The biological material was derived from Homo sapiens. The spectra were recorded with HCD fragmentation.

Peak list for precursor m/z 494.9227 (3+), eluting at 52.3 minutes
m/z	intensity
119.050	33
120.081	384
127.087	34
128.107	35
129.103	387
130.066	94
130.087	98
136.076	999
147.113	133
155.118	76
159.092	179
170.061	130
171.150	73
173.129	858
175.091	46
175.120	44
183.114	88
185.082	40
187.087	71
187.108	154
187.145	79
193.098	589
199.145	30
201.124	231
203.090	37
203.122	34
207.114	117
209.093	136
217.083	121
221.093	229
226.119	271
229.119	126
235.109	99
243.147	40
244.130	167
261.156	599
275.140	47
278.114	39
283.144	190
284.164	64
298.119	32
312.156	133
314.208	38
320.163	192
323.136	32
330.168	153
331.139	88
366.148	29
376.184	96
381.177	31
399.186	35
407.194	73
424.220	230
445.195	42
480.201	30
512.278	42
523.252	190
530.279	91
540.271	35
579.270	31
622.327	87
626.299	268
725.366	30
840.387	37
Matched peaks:
147.11 y1
261.16 y2
424.22 y3
626.30 y5
725.37 y6
840.39 y7
201.12 b2
314.21 b3
530.28 b5
129.10 y1-18
130.09 y1-17
243.15 y2-18
244.13 y2-17
407.19 y3-17
183.11 b2-18
512.28 b5-18
173.13 a2
207.11 int AY-28
217.08 int DT
229.12 int LD
235.11 int AY
278.11 int YN
312.16 int LDT-18
330.17 int LDT
366.15 int MAY
445.20 int DTLD
136.08 imm Y
Suggested sequence: SILDTLDVMAYNK [confident]
PTMs: none | Elemental formula: C65H107N15O22S | Error: +1.8 ppm | Intensity explained: 57% | Cleavages seen: 9 of 12 | Protein: Beta-hexosaminidase subunit alpha (HEXA, P06865) | Location: 185-197 | Protein's organism: Homo sapiens | Precursor neutral mass: 1481.746 Da | Order not shown by the fragments: S1-I2, D4-T5, M9-A10